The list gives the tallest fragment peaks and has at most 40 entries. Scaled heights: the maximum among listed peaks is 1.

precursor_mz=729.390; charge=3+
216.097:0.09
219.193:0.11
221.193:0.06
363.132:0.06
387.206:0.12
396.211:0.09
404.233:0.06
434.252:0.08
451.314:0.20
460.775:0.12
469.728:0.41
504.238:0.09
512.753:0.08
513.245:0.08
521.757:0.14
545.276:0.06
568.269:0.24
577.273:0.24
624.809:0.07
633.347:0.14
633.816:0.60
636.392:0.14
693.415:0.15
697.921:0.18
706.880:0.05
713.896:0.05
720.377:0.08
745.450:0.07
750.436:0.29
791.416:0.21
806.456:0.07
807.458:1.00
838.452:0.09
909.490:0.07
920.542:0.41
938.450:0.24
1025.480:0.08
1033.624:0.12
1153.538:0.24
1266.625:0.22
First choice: [+304.2054]-EAQSAM[+15.9949]SQLLGGGGQK[+304.2054] (99%)
Modified residues: an iTRAQ 8-plex tag on the N-terminus, oxidation on M6 and an iTRAQ 8-plex tag on K16 | Calculated monoisotopic mass: 2185.1622 Da | Explained intensity: 57% | Bond coverage: 13 of 15
Fragment ions: 807.458 (y6); 920.542 (y7); 750.436 (y5); 938.450 (b6); 1153.538 (b8); 1266.625 (b9); 791.416 (b5); 451.314 (y1); 693.415 (y4); 633.347 (b3); 636.392 (y3); 1033.624 (y8); 460.775 (y7++); 216.097 (internal-QS); 434.252 (b1); 720.377 (b4); 1025.480 (b7); 404.233 (y6++); 363.132 (internal-M[+15.9949]SQ)

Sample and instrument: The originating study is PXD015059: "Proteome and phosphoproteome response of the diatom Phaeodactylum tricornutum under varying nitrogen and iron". The sample analysed here came from Phaeodactylum tricornutum. Experimental condition: material: cells; fraction: fraction 4. Mass spectrometer: LTQ Orbitrap Velos.